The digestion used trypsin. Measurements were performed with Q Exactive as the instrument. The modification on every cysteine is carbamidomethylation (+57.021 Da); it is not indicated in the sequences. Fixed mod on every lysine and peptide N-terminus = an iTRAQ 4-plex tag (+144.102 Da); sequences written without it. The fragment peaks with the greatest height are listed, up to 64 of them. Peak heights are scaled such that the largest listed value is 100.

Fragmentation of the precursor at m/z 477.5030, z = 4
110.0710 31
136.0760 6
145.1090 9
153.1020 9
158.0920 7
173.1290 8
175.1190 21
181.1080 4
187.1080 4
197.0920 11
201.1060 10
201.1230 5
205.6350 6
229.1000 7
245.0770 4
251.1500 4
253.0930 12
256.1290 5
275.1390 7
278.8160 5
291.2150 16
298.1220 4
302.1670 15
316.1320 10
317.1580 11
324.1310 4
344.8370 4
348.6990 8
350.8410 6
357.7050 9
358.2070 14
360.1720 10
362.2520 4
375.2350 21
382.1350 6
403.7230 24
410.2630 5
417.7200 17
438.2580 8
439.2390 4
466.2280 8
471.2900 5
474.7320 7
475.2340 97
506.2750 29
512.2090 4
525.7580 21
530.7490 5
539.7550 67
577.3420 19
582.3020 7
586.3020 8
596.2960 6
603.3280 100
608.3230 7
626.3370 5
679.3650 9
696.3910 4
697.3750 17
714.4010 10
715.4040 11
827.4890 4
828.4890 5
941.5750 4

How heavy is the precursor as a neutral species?
1905.983 Da; that is (m/z − 1.00728) times 4.

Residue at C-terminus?
Arginine, written R.

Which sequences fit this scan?
VGHSTAHDEIIPMSIR [firm]

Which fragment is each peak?
175.1190 [y1] | 375.2350 [y3] | 506.2750 [y4] | 603.3280 [y5] | 302.1670 [y5(2+)] | 438.2580 [b3] | 626.3370 [b5] | 697.3750 [b6] | 417.7200 [b7(2+)] | 278.8160 [b7(3+)] | 475.2340 [b8(2+)] | 317.1580 [b8(3+)] | 539.7550 [b9(2+)] | 360.1720 [b9(3+)] | 596.2960 [b10(2+)] | 158.0920 [y1-17] | 358.2070 [y3-17] | 586.3020 [y5-17] | 608.3230 [b5-18] | 679.3650 [b6-18] | 466.2280 [b8-18(2+)] | 530.7490 [b9-18(2+)] | 410.2630 [a3] | 173.1290 [int(SI-28)] | 201.1060 [int(PM-28)] | 201.1230 [int(SI)] | 229.1000 [int(PM)] | 245.0770 [int(DE)] | 253.0930 [int(HD)] | 298.1220 [int(PMS-18)] | 316.1320 [int(PMS)] | 324.1310 [int(AHD)] | 382.1350 [int(HDE)] | 110.0710 [Imm-H] | 145.1090 [tag ion]